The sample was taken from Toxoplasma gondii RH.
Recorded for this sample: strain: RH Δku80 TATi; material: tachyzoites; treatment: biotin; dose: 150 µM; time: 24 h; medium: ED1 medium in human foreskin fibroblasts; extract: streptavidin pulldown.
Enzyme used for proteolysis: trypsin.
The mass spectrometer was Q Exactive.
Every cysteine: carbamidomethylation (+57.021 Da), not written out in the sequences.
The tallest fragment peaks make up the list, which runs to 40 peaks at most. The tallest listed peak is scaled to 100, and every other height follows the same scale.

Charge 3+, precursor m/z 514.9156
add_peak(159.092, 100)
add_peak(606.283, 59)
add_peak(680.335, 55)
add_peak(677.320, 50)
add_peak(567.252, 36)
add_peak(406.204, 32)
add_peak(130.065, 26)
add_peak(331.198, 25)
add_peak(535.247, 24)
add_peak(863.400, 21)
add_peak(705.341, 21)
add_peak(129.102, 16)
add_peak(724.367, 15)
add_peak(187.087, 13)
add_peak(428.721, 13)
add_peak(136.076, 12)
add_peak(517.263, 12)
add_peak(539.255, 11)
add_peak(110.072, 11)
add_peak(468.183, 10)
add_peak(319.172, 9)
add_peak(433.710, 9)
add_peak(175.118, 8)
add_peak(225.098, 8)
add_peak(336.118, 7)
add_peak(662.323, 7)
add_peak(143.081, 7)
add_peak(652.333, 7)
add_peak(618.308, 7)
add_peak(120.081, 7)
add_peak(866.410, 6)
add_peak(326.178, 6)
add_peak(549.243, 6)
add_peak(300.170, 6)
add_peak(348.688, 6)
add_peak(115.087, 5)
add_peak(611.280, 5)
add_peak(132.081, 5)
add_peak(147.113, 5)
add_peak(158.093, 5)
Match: HSGEGVLWAAESGSR [very strong, 99%]
Formula: C65H99N21O23
Precursor mass error: +1.7 ppm
Matched intensity: 70%
Bonds covered: 10 of 14
Fragment ions: 110.072 (imm. H); 115.087 (int AA-28); 143.081 (int AA); 158.093 (y1-17); 159.092 (imm. W); 175.118 (y1); 225.098 (b2); 300.170 (int LW); 319.172 (y3); 406.204 (y4); 433.710 (b8^2+); 468.183 (b5); 535.247 (y5); 539.255 (a6); 549.243 (b6-18); 567.252 (b6); 606.283 (y6); 662.323 (b7-18); 677.320 (y7); 680.335 (b7); 863.400 (y8); 866.410 (b8)
Likely interfering peptide: FKDGYLISTGEPSK, charge 3, m/z 514.60; its peaks: 147.113 (y1); 331.198 (y3); 517.263 (y5); 611.280 (b5); 618.308 (y6); 705.341 (y7); 724.367 (b6)